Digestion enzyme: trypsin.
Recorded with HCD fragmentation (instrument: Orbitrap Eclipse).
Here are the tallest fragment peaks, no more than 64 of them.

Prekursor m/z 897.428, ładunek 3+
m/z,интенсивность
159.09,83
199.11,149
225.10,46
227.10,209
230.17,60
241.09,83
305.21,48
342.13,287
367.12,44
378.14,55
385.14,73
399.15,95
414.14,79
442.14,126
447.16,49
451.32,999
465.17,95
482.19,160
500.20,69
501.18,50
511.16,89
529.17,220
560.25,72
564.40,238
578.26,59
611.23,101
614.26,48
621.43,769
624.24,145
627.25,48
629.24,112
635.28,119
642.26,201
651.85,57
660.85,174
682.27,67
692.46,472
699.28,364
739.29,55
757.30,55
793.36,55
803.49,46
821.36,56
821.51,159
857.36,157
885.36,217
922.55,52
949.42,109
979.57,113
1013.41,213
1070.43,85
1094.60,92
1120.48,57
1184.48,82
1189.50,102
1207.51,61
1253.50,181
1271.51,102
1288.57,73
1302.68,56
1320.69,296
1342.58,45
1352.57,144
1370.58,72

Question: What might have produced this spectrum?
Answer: [Acetyl]-M[Oxidation]DHSLGWQGNSVPEDGTEAGIK[TMTpro], probability 99%

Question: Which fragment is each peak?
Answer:
451.32: y1 +K[TMTpro]
564.40: y2 +I
621.43: y3 +G
692.46: y4 +A
821.51: y5 +E
922.55: y6 +T
979.57: y7 +G
1094.60: y8 +D
1320.69: y10 +PE
660.85: y10++
442.14: b3 +[Acetyl]-M[Oxidation]DH
529.17: b4 +S
642.26: b5 +L
699.28: b6 +G
885.36: b7 +W
1013.41: b8 +Q
1070.43: b9 +G
1184.48: b10 +N
1271.51: b11 +S
1370.58: b12 +V
1120.48: b21++
803.49: y5-H2O
1302.68: y10-H2O
651.85: y10-H2O++
378.14: b3-CH4SO
465.17: b4-CH4SO
511.16: b4-H2O
578.26: b5-CH4SO
624.24: b5-H2O
635.28: b6-CH4SO
821.36: b7-CH4SO
949.42: b8-CH4SO
1207.51: b11-CH4SO
1253.50: b11-H2O
627.25: b11-H2O++
1352.57: b12-H2O
414.14: a3
501.18: a4
614.26: a5
857.36: a7
1342.58: a12
199.11: int(PE-CO)
225.10: int(HS)
227.10: int(PE)
342.13: int(PED)
399.15: int(PEDG)
500.20: int(PEDGT)
629.24: int(PEDGTE)
159.09: Imm-W
305.21: intact tag